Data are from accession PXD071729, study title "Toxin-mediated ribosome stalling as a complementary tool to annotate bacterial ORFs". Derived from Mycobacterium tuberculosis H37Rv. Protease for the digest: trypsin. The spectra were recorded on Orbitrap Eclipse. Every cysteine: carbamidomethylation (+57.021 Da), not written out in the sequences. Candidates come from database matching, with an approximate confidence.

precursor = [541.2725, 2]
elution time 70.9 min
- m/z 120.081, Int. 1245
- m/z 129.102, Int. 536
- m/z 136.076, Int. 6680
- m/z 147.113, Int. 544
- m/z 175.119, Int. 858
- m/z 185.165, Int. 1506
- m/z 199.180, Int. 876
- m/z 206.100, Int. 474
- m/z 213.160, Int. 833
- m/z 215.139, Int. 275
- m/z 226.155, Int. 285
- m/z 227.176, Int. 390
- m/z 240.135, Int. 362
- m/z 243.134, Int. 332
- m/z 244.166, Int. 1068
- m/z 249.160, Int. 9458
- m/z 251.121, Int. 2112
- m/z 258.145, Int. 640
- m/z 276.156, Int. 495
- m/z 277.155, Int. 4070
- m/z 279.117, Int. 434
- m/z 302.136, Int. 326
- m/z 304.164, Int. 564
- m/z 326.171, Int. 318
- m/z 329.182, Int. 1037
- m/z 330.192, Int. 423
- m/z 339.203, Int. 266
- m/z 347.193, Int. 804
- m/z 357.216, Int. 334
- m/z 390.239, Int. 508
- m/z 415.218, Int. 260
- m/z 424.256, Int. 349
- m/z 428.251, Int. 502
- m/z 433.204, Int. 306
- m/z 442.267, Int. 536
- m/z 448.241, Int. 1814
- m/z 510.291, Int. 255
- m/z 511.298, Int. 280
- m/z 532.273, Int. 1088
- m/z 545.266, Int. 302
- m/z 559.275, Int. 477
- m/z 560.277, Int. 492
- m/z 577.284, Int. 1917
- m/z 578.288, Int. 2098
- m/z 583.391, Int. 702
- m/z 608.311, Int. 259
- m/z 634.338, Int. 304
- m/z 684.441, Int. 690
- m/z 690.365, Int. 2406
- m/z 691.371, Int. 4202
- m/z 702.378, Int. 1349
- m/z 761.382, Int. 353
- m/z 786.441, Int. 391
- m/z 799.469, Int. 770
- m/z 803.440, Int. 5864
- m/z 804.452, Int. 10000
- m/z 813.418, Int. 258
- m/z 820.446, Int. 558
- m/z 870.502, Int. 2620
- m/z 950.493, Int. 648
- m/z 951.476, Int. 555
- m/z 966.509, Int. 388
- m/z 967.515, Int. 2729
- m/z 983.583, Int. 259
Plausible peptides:
1. MFTGIVEER - near certain
Calculated mass: 1080.5274 Da
Bonds covered: 7 of 8
Protein: Riboflavin synthase (ribE, P9WK35)
Taxon: Mycobacterium tuberculosis
Identified fragments: 120.081 = F immonium, 175.119 = y(1)+, 251.121 = a(2)+, 279.117 = b(2)+, 304.164 = y(2)+, 433.204 = y(3)+, 532.273 = y(4)+, 702.378 = y(6)+, 950.493 = y(8)+
Apparently also in the isolation window: LYLIETAEK, charge 2, m/z 540.30; its peaks: 147.113 = y(1)+, 276.156 = y(2)+, 277.155 = b(2)+, 347.193 = y(3)+, 390.239 = b(3)+, 448.241 = y(4)+, 577.284 = y(5)+, 690.365 = y(6)+, 804.452 = b(7)+, 966.509 = y(8)+